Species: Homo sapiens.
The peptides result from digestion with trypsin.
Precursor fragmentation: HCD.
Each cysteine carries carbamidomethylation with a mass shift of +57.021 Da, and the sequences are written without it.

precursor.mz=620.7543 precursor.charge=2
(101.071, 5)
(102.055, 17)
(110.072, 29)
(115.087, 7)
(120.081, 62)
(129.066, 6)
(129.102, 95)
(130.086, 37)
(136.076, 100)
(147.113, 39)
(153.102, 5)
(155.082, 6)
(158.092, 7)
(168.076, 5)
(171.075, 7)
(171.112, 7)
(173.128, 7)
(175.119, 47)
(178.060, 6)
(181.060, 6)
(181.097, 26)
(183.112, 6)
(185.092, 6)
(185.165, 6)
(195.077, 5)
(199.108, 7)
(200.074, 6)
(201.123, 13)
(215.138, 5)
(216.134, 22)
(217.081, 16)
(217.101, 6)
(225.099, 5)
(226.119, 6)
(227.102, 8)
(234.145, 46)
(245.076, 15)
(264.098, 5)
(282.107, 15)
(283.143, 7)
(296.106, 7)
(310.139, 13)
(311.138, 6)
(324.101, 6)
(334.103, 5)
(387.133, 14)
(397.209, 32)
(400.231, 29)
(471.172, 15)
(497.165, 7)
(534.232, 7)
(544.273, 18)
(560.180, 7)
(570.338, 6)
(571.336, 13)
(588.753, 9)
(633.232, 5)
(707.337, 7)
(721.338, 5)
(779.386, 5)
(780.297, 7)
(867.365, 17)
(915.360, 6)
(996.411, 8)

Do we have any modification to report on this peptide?
Yes. To report: oxidation on M1.

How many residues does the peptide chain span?
It contains 9 residues.

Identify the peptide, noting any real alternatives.
M(+15.99)PECYFYSK (99%)

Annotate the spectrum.
* 102.055 = imm(E)
* 120.081 = imm(F)
* 129.102 = y1-H2O
* 130.086 = y1-NH3
* 136.076 = imm(Y)
* 147.113 = y1
* 181.097 = b2-CH4SO
* 199.108 = PE-CO internal
* 216.134 = y2-H2O
* 217.101 = a2
* 227.102 = PE internal
* 234.145 = y2
* 283.143 = YF-CO internal
* 296.106 = CY-CO internal
* 310.139 = b3-CH4SO
* 311.138 = YF internal
* 324.101 = CY internal
* 387.133 = PEC internal
* 397.209 = y3
* 471.172 = CYF internal
* 544.273 = y4
* 588.753 = prec-CH4SO^2+
* 633.232 = b5-CH4SO
* 707.337 = y5
* 780.297 = b6-CH4SO
* 867.365 = y6
* 996.411 = y7

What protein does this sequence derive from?
Putative cleavage and polyadenylation specificity factor subunit 4-like protein (CPSF4L, A6NMK7), residues 93 to 101; it is shared, with other genes numbering 1.

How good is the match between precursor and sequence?
Theory gives m/z 620.7543; the error is then 0.0 ppm.

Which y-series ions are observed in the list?
y1, y2, y3, y4, y5, y6 and y7.